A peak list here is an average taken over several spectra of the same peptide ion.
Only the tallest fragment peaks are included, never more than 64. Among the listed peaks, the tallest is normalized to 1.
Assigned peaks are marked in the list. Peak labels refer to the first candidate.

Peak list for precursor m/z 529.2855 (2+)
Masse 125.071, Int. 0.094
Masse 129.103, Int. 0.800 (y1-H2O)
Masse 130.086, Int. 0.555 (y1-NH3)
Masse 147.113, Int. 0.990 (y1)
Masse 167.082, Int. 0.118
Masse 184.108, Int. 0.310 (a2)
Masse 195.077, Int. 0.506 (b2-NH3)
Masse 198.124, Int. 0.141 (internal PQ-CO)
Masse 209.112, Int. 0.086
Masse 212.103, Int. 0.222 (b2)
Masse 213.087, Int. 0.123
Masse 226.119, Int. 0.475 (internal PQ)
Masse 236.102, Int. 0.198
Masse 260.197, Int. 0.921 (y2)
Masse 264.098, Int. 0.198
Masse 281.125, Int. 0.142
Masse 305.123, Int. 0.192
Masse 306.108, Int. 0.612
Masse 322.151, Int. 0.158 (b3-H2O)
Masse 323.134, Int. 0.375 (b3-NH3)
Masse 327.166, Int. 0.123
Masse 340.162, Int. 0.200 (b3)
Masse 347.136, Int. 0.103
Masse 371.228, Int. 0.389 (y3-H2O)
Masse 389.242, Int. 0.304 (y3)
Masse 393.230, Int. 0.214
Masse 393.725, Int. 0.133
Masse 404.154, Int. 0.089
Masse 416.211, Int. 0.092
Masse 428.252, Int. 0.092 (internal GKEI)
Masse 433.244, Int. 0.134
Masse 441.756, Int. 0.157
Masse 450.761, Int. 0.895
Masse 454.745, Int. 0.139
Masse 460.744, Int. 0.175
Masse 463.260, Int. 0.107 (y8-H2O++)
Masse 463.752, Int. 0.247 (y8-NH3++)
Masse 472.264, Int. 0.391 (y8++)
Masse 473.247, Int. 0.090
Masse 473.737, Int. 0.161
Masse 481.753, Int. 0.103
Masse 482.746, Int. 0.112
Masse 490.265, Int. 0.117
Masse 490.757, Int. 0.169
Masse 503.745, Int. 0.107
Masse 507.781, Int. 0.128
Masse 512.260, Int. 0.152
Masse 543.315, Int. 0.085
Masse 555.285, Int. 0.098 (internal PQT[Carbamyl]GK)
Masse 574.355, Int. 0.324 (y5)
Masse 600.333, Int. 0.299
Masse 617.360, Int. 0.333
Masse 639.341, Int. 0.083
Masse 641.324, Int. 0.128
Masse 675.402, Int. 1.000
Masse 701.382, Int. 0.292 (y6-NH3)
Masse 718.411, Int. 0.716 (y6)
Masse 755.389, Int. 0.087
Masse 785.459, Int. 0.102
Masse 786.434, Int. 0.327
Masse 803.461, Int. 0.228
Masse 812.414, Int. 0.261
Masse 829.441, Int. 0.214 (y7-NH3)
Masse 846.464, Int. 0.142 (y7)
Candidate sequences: {"NPQT[Carbamyl]GKEIK": "99%"}
PTMs: carbamylation on T4
Theoretical neutral mass: 1056.5564 Da
Bond coverage: 7 of 8
Species: Escherichia coli

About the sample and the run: The sample comes from Escherichia coli. Fragmentation type: HCD.